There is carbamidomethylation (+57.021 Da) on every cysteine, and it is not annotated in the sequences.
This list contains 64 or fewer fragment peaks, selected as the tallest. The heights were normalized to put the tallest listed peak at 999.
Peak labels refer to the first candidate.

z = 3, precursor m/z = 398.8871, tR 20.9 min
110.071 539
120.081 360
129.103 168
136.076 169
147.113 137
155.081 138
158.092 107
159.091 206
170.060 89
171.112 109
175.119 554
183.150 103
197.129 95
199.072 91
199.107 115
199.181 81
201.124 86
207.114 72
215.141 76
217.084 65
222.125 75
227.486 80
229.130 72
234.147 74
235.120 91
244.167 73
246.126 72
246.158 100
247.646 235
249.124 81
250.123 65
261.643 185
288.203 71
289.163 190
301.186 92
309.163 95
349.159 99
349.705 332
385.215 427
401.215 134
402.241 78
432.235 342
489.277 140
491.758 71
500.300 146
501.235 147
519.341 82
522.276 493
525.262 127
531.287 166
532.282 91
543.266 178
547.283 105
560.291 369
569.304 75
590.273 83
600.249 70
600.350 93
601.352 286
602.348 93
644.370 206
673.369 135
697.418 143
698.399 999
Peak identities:
  175.119 y1
  110.071 imm. H
  522.276 b4
  385.215 b3
  560.291 y4
  432.235 y3
  159.091 imm. W
  261.643 b4(2+)
  543.266 y4-17
  673.369 y5
  158.092 y1-17
  246.158 y2
  229.130 y2-17
Putative peptide: RLDHLQWAR
Confidence: very strong
Modifications: none | Mass error: -1.9 ppm | Residues whose order the peaks leave open: R1-D3

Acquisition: Sample: Bos taurus. The protease here was trypsin. The instrument was Q Exactive HF, and the fragmentation method was HCD.